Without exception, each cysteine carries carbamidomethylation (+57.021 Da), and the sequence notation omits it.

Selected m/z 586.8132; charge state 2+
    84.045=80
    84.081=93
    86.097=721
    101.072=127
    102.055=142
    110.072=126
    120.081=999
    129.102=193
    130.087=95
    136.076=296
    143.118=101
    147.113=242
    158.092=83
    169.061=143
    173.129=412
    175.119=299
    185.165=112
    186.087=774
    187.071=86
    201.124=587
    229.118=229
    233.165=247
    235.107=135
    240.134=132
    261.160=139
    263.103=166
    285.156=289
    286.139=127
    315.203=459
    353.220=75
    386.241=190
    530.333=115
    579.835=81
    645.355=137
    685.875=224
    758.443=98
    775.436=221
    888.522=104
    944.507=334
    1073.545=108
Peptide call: VEGEIDELLR
Certainty: 0.99
Modifications: none
Monoisotopic mass: 1171.6085 Da
Intensity explained: 33%
Cleavages seen: 7 of 9
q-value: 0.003
Organism: Caenorhabditis elegans
Cleavage: one end was not made by the enzyme
Residues whose order the peaks leave open: E7-L9
Identified fragments: Imm-E-H2O 84.045, Imm-L/I 86.097, Imm-E 102.055, y1-NH3 158.092, y1 175.119, a2 201.124, b2 229.118, b3 286.139, y4 530.333, y5 645.355, y6 758.443, y8 944.507, y9 1073.545

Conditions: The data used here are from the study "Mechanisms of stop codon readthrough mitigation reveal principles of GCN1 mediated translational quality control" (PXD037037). Organisms in this study: Caenorhabditis elegans and Homo sapiens. The proteins underwent trypsin digestion. Acquisition details: instrument Q Exactive HF, fragmentation HCD.